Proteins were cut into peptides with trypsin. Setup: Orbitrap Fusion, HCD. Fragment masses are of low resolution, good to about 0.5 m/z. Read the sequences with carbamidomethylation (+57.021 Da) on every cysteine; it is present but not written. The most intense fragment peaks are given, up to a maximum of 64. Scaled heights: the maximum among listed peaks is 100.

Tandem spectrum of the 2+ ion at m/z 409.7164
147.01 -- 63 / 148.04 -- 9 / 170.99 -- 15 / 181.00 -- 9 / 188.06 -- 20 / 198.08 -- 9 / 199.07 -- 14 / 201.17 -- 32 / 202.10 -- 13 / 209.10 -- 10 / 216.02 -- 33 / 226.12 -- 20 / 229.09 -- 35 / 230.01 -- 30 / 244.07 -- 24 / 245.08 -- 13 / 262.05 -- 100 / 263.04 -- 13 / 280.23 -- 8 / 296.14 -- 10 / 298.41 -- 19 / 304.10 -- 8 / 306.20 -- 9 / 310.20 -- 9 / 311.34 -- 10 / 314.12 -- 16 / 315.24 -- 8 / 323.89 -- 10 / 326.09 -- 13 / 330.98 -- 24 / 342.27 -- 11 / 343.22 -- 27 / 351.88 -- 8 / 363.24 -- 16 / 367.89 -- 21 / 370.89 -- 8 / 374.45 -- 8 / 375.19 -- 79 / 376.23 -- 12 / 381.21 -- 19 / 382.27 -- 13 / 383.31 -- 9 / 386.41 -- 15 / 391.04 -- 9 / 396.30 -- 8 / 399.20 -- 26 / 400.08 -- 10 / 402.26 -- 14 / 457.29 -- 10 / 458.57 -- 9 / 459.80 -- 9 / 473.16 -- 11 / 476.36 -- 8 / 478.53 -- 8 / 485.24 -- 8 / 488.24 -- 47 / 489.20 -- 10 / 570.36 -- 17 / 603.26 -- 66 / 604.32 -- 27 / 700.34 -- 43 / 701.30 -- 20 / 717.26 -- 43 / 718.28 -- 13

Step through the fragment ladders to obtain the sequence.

The precursor sits at m/z 409.7164 with charge 2+, so the neutral mass is 817.418 Da.

Here is the y series, read from the C-terminus and starting from water plus a proton (19.018):
y1 147.01: +127.99 = K/Q
y2 262.05: +115.04 = D
y3 375.19: +113.14 = L/I
y4 488.24: +113.05 = L/I
y5 603.26: +115.02 = D
y6 717.26: +114.00 = N
Difference between MH+ and the last y ion: 101.17 = T

b series, read from the N-terminus, beginning at a proton (1.007):
b2 216.02: +215.01 = maybe K/Q + S, or N + T; order not shown
b3 330.98: +114.96 = D

The matched sequence, TNDLLDK, has a theoretical mass of 817.418 Da. Telling L from I or K from Q takes more than these masses.

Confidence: secure, 99%
Assigned peaks:
- y1, 147.01
- a2, 188.06
- b2-18, 198.08
- b2-17, 199.07
- b2, 216.02
- y2-18, 244.07
- y2, 262.05
- b3-17, 314.12
- b3, 330.98
- y3, 375.19
- y3 isotope, 376.23
- y4, 488.24
- y4 isotope, 489.20
- y5, 603.26
- y5 isotope, 604.32
- y6, 717.26
- y6 isotope, 718.28